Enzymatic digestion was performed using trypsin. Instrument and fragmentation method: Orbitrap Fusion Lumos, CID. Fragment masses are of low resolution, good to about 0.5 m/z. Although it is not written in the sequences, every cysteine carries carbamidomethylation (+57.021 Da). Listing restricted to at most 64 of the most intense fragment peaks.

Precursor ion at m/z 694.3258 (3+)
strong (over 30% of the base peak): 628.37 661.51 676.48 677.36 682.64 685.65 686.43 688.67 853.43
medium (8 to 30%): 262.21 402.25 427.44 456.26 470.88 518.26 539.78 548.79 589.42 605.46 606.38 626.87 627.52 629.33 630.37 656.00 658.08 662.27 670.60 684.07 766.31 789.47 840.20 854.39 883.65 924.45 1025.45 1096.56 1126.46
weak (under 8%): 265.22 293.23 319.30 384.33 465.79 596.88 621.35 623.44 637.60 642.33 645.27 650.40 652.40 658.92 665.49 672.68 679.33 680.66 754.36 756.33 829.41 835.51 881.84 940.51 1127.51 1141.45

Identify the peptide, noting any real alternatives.
DSLSTHTSPSQSPNSVHGSR
Assignment confidence: 99%

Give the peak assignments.
| m/z | ion |
|---|---|
| 262.21 | y2 |
| 319.30 | y3 |
| 456.26 | y4 |
| 642.33 | y6 |
| 756.33 | y7 |
| 853.43 | y8 |
| 427.44 | y8++ |
| 940.51 | y9 |
| 470.88 | y9++ |
| 626.87 | y12++ |
| 670.60 | y13++ |
| 789.47 | y15++ |
| 840.20 | y16++ |
| 883.65 | y17++ |
| 589.42 | y17+++ |
| 656.00 | y19+++ |
| 829.41 | b8 |
| 1141.45 | b11 |
| 881.84 | b17++ |
| 835.51 | y8-H2O |
| 661.51 | y13-H2O++ |
| 688.67 | prec-H2O+++ |
| 854.39 | y8 13C |

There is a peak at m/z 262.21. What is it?
m/z 262.21 is y2: the last 2 residues (SR), charge 1+.

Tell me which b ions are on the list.
b8, b11 and b17.

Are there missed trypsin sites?
None.

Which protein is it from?
Rabenosyn-5 (Rbsn, Q80Y56), residues 207 to 226.